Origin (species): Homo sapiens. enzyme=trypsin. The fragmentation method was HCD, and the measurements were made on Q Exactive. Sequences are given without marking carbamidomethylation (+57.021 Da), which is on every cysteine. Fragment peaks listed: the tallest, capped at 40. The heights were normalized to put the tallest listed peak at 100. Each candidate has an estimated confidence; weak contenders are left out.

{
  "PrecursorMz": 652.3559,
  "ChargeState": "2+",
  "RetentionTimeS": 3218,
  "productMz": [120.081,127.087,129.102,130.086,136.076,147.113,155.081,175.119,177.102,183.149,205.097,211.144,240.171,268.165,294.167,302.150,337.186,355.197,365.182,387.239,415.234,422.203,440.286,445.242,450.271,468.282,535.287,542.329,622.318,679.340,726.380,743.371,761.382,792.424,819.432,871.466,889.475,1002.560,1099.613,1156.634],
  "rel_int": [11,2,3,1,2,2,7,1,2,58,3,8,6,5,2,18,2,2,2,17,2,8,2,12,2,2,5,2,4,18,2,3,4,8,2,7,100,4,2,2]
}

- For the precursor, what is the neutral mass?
  Take the m/z, subtract 1.00728, multiply what remains by 2, and you get 1302.697 Da.

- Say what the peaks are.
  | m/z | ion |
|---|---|
| 120.081 | imm F |
| 127.087 | GP-CO internal |
| 129.102 | y1-H2O |
| 130.086 | y1-NH3 |
| 147.113 | y1 |
| 155.081 | GP internal |
| 177.102 | a2 |
| 183.149 | PI-CO internal |
| 205.097 | b2 |
| 211.144 | PI internal |
| 268.165 | GPI internal |
| 302.150 | b3 |
| 355.197 | PLGS internal |
| 365.182 | y2 |
| 387.239 | a4 |
| 415.234 | b4 |
| 422.203 | y3 |
| 445.242 | y8²⁺ |
| 468.282 | PLGSL internal |
| 535.287 | y4 |
| 622.318 | y5 |
| 679.340 | y6 |
| 792.424 | y7 |
| 871.466 | y8-H2O |
| 889.475 | y8 |
| 1002.560 | y9 |
| 1099.613 | y10 |
| 1156.634 | y11 |

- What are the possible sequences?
  FGPIPLGSLGW[Dioxidation]K
Estimated probability: 90%
Other contenders: none found

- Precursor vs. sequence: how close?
  The theoretical value, m/z 652.3559, yields a relative error of 0.0 ppm.